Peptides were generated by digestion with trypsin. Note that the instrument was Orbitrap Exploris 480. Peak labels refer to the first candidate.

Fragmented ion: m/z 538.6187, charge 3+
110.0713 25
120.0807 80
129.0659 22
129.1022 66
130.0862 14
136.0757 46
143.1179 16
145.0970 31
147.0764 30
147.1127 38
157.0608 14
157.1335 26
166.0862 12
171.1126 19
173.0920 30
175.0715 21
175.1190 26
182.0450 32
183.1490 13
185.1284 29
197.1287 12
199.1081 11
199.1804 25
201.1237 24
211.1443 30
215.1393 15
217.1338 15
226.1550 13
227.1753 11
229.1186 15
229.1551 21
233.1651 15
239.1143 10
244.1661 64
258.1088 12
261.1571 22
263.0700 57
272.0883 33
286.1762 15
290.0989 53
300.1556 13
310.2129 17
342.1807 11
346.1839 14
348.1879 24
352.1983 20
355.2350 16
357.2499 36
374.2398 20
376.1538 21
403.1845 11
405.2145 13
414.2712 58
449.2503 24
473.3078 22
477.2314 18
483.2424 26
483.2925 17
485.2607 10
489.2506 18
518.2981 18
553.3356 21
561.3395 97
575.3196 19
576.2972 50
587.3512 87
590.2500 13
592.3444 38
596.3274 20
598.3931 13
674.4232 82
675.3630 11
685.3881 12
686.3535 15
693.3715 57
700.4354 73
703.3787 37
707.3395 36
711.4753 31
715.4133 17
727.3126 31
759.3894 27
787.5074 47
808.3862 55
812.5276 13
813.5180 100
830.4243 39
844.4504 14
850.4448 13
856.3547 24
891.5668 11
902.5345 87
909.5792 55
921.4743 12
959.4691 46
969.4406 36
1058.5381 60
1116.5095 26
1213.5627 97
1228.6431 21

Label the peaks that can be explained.
147.1127,y1 +K
261.1571,y3 +GG
348.1879,y4 +S
477.2314,y5 +E
576.2972,y6 +V
707.3395,y7 +M
808.3862,y8 +T
921.4743,y9 +I
239.1143,b2 +HT
352.1983,b3 +I
449.2503,b4 +P
693.3715,b6 +PF
129.1022,y1-H2O
130.0862,y1-NH3
166.0862,y4-NH3++
675.3630,b6-H2O
110.0713,H immonium
120.0807,F immonium

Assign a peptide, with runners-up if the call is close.
HTIPPFITMVESGGK - 0.99
Probably co-isolated: KFELGQPTLQLLPK (3+), giving y2 244.1661, y3 357.2499, b3 405.2145, b4 518.2981, b5 575.3196, y5 598.3931, b6 703.3787, y6 711.4753, y7 812.5276, y8 909.5792